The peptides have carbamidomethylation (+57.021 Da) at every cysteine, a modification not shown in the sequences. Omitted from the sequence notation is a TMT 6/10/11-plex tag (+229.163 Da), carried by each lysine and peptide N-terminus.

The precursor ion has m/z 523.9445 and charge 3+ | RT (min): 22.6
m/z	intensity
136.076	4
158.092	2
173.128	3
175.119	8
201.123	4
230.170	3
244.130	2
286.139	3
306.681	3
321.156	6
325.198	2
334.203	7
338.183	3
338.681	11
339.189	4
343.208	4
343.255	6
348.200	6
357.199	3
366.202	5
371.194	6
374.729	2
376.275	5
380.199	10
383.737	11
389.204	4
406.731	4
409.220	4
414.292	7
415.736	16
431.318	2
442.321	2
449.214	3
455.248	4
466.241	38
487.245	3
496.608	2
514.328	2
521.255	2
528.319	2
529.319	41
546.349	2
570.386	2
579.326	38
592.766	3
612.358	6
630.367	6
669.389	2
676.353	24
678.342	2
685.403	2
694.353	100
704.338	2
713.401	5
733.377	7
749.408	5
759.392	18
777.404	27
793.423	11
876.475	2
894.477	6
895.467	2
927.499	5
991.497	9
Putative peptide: LADM(+15.99)TVDLGAYR (confidence 0.99)
Mods: oxidation on M4; Elemental formula: C65[13C]4H113N16[15N]O22S; Intensity explained: 72%; Backbone bonds with an ion: 11 of 11; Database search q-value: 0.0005; Observed mass: 1568.812 Da; Residues the ladder does not order: none
Ions assigned:
y6 694.353
b3 529.319
y4 466.241
y5 579.326
b5 777.404
b4 676.353
b5-H2O 759.392
y7 793.423
b7 991.497
y1 175.119
b2 414.292
b1 343.255
y2-NH3 321.156
y8 894.477
b4-CH4SO 612.358
b5-CH4SO 713.401
a5 749.408
b7-CH4SO 927.499
TV internal 201.123
immonium Y 136.076
y3 409.220
tag ion 230.170
TV-CO internal 173.128
y2 338.183
y4-NH3 449.214
DLG internal 286.139
y9^2 521.255
y1-NH3 158.092
b6 876.475

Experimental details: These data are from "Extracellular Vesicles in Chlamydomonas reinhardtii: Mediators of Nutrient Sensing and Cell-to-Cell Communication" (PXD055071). Sample species: Chlamydomonas reinhardtii. The sample: material: extracellular vesicles from culture medium. The digestion used trypsin. Instrument: Orbitrap Fusion (fragmentation by HCD).